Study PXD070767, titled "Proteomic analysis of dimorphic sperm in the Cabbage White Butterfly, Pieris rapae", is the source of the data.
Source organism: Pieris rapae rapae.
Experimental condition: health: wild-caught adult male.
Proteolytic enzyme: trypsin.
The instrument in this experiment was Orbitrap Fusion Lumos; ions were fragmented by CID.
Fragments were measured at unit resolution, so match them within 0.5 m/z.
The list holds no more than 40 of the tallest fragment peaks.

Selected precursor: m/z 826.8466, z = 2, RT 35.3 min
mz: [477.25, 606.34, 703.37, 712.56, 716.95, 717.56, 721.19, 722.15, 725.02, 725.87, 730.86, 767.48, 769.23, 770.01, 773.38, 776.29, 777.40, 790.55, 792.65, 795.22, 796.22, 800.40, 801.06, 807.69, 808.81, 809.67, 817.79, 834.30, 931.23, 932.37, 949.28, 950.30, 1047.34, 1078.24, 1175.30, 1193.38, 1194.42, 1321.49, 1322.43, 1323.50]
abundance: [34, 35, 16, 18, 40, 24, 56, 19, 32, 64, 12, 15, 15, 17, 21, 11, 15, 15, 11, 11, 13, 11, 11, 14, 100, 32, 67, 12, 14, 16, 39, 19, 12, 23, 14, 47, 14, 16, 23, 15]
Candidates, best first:
#1 TTQEN[Deamidated]EDLDESTNR [0.95]
PTMs: deamidation on N5 | Calculated monoisotopic mass: 1651.6809 Da | Matched intensity: 55% | Backbone bonds with an ion: 10 of 13 | Measured neutral mass: 1651.679 Da
Labelled peaks: 477.25 is y4 | 606.34 is y5 | 721.19 is y6 | 722.15 is y6 M+1 | 725.87 is y12^2+ | 776.29 is y13^2+ | 801.06 is b7-H2O | 817.79 is precursor-H2O^2+ | 834.30 is y7 | 931.23 is y8-H2O | 932.37 is b8 | 949.28 is y8 | 950.30 is y8 M+1 | 1047.34 is b9 | 1078.24 is y9 | 1175.30 is y10-H2O | 1193.38 is y10 | 1194.42 is y10 M+1 | 1322.43 is y11 | 1323.50 is y11 M+1